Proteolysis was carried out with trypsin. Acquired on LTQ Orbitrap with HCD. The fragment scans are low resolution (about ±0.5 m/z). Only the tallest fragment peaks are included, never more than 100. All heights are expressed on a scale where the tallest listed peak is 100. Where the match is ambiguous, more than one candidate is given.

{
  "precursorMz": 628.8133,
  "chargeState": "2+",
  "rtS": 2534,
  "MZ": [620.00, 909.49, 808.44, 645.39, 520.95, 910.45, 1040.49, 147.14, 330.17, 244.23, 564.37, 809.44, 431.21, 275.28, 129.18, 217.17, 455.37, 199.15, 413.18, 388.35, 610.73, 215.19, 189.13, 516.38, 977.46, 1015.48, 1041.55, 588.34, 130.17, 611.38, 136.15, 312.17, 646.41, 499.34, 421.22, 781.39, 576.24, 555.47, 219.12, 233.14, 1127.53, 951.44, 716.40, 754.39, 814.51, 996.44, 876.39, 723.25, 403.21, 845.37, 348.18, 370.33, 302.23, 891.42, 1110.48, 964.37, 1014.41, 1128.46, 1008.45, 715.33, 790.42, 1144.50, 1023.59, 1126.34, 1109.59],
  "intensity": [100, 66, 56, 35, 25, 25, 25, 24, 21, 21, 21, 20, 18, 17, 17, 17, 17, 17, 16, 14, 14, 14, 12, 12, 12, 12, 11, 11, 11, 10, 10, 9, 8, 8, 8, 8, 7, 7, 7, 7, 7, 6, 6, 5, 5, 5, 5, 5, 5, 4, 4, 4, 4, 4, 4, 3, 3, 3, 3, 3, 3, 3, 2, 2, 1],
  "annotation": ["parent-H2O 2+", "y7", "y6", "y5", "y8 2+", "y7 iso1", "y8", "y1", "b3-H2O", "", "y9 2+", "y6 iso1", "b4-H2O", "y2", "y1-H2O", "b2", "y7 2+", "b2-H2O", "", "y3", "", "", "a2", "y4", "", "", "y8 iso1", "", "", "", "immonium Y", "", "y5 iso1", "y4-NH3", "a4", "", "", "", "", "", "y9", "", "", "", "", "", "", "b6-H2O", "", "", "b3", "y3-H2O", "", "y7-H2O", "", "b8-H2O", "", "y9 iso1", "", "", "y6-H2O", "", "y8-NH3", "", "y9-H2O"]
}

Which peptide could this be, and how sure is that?
1. ESMTYEQLKK [0.99]

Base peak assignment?
The peak at m/z 620.00 is assigned to parent-H2O 2+, which represents the whole peptide after loss of water.

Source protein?
Vitellogenin 6 precursor (vtg6, A0A8M1NG90), residues 840 to 849; number of other genes with the same peptide: 4.

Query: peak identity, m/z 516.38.
Peak at m/z 516.38, assigned y4: the last 4 residues (QLKK), charge 1+.